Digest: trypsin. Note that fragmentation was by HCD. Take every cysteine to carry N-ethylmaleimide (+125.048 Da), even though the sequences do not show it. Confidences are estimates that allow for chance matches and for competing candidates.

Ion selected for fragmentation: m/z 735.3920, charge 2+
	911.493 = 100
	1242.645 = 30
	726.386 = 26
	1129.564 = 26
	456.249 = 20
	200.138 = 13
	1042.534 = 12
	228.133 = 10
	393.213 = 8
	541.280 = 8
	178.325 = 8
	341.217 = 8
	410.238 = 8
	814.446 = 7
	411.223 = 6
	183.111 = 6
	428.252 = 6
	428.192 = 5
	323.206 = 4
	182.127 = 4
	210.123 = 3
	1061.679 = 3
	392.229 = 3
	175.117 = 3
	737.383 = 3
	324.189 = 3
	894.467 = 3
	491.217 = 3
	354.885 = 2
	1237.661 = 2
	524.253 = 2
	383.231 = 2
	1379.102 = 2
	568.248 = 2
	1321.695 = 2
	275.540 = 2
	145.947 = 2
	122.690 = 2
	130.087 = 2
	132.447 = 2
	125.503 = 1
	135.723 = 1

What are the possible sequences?
QVLSMPPIINSDR
Probability: 0.99

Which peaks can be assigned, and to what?
mz,ion
175.117,y1
491.217,y4
814.446,y7
911.493,y8
456.249,y8++
1042.534,y9
1129.564,y10
1242.645,y11
228.133,b2
341.217,b3
428.252,b4
894.467,y8-NH3
210.123,b2-H2O
323.206,b3-H2O
324.189,b3-NH3
410.238,b4-H2O
411.223,b4-NH3
541.280,b5-H2O
200.138,a2
726.386,p-H2O++

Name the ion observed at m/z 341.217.
m/z 341.217 is due to b3, that is, the first 3 residues (QVL), charge 1+.

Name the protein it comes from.
phenylalanine--tRNA ligase (FGENESH: predicted gene_3.437, A0A0K3CC46, Rhodotorula toruloides), residues 666 to 678; it is shared, with other genes numbering 1.

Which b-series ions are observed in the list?
b2, b3 and b4.

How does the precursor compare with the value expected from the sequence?
Theory gives m/z 735.3927; the error is then -0.9 ppm.